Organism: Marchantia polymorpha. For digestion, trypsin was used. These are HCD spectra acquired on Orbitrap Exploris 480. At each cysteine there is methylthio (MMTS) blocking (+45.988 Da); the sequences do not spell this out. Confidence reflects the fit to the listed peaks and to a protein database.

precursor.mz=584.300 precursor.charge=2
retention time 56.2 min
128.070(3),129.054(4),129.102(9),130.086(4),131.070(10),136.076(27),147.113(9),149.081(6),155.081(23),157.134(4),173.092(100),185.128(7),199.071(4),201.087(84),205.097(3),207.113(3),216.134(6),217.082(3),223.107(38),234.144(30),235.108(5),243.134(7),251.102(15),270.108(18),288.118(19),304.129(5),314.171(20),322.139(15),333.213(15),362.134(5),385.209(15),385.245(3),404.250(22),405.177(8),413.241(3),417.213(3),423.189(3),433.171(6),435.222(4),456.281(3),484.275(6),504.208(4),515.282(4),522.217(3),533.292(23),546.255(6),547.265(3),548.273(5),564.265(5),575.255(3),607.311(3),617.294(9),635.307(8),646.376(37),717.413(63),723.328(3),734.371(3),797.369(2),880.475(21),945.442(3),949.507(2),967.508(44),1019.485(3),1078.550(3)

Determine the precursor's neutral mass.
Applying (m/z − 1.00728) × 2 yields 1166.585 Da.

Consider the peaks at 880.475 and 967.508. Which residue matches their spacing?
Peak-to-peak difference 87.033; matches serine (S), residue mass 87.032.

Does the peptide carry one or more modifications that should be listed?
No reportable modification.

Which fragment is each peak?
147.113 y1 +K, 234.144 y2 +S, 333.213 y3 +V, 404.250 y4 +A, 533.292 y5 +E, 646.376 y6 +L, 717.413 y7 +A, 880.475 y8 +Y, 967.508 y9 +S, 201.087 b2 +AE, 288.118 b3 +S, 522.217 b5 +YA, 635.307 b6 +L, 129.102 y1-H2O, 130.086 y1-NH3, 216.134 y2-H2O, 515.282 y5-H2O, 270.108 b3-H2O, 433.171 b4-H2O, 504.208 b5-H2O, 617.294 b6-H2O, 173.092 a2, 607.311 a6, 157.134 internal AL-CO, 185.128 internal AL, 199.071 internal ES-H2O, 207.113 internal YA-CO, 217.082 internal ES, 223.107 internal SY-CO, 235.108 internal YA, 243.134 internal LE, 251.102 internal SY, 304.129 internal SYA-H2O, 314.171 internal ALE, 322.139 internal SYA, 385.209 internal ALEA, 413.241 internal LEAV, 435.222 internal SYAL, 136.076 immonium Y

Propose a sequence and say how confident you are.
AESYALEAVSK
Reliability: firm, 99%
Next best: nothing close

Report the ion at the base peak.
At m/z 173.092: a2, corresponding to the first 2 residues (AE), charge 1+, minus CO.

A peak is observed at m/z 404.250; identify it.
The peak at m/z 404.250 is assigned to y4, which represents the last 4 residues (AVSK), charge 1+.

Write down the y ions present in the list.
y1, y2, y3, y4, y5, y6, y7, y8 and y9.

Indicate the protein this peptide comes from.
RCK N-terminal domain-containing protein (MARPO_0055s0072, A0A2R6WVD4), residues 498 to 508.